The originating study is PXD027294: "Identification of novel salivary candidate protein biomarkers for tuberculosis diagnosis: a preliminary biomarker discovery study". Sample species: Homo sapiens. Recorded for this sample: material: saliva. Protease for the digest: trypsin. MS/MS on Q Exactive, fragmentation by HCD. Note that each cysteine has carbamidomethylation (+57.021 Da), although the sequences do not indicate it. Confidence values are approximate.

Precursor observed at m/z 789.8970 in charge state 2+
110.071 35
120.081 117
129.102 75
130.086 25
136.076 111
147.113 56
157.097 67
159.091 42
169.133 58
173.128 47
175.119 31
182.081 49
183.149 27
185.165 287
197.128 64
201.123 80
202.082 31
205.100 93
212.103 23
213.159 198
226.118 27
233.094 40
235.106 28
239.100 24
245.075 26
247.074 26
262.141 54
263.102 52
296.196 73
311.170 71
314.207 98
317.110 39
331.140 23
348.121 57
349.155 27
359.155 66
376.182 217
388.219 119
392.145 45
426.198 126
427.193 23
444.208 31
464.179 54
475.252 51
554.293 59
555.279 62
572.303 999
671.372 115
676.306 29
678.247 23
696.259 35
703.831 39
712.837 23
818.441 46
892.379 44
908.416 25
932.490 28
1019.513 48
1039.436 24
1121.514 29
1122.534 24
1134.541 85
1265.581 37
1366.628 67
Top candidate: IVTMDSNFVPVNDK
ID confidence: 0.99
Mods: none | Elemental formula: C69H111N17O23S | Mass error: +2.2 ppm | Backbone bonds with an ion: 12 of 13 | Precursor neutral mass: 1577.779 Da | Stretches of unproven order: I1-V2
Ions assigned:
imm(F)	120.081
y1-H2O	129.102
y1-NH3	130.086
y1	147.113
internal VP-CO	169.133
internal VT-CO	173.128
a2	185.165
internal VP	197.128
internal VT	201.123
internal SN	202.082
internal TM-CO	205.100
b2	213.159
internal TM	233.094
internal MD	247.074
y2	262.141
b3-H2O	296.196
internal PVN	311.170
b3	314.207
internal DSN	317.110
internal TMD	348.121
y3-NH3	359.155
y3	376.182
internal PVND	426.198
internal DSNF	464.179
y4	475.252
y5-H2O	554.293
y5-NH3	555.279
y5	572.303
y6	671.372
y7	818.441
b8	908.416
y8	932.490
y9	1019.513
y10	1134.541
y11	1265.581
y12	1366.628